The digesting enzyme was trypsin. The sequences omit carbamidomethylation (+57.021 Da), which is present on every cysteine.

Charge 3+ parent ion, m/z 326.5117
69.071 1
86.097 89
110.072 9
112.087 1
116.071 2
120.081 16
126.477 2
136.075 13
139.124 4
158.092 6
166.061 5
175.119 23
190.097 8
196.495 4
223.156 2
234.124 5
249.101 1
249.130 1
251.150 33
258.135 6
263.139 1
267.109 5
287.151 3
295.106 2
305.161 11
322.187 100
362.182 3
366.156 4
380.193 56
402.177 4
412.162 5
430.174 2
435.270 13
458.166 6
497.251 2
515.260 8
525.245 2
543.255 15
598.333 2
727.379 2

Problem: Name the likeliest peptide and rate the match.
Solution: DQWLLFR
Confidence in the match: 95%

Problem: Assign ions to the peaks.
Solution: imm(L/I) (86.097) | imm(R-NH3) (112.087) | imm(F) (120.081) | y(1)-NH3 (158.092) | y(1) (175.119) | y(2)-NH3 (305.161) | y(2) (322.187) | a(3) (402.177) | b(3)-H2O (412.162) | b(3) (430.174) | y(3) (435.270) | a(4) (515.260) | b(4)-H2O (525.245) | b(4) (543.255)

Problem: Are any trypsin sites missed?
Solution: Missed cleavages: none.

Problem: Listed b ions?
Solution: b3 and b4.